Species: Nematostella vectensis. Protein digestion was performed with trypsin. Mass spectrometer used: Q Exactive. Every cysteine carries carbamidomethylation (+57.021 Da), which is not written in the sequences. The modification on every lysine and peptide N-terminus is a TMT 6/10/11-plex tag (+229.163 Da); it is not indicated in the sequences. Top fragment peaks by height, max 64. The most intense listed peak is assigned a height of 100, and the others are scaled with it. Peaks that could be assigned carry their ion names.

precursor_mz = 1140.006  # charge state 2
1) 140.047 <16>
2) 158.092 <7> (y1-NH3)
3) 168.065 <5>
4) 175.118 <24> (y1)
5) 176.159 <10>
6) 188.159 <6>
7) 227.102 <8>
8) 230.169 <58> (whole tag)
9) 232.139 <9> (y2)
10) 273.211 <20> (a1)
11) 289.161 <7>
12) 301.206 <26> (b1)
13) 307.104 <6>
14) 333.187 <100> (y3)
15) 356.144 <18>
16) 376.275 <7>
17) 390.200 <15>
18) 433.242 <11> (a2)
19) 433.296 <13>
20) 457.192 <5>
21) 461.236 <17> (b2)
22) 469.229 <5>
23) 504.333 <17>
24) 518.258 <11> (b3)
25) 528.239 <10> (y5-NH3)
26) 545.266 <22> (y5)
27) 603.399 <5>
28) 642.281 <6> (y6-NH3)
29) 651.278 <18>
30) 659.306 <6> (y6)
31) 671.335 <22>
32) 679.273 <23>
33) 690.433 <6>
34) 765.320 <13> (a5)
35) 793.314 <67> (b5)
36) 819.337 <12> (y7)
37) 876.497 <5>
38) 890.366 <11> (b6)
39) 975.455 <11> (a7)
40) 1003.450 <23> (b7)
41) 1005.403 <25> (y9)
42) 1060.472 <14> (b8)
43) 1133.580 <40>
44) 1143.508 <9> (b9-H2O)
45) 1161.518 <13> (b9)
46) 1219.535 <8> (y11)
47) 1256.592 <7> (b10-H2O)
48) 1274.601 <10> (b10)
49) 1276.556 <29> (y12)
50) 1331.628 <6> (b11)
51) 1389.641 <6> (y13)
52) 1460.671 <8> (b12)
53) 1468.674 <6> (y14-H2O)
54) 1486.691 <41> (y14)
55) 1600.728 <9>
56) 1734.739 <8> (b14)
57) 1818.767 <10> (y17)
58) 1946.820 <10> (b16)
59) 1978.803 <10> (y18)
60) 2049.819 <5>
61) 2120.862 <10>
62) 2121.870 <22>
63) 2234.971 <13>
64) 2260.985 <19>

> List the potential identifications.
1. ACGCN[Deamidated]PLGTIGECNPDTGR - strong

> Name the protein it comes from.
Laminin subunit beta-1 (NEMVEDRAFT_v1g187372, A7S9X8), residues 442 to 460.

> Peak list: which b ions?
b1, b2, b3, b5, b6, b7, b8, b9, b10, b11, b12, b14 and b16.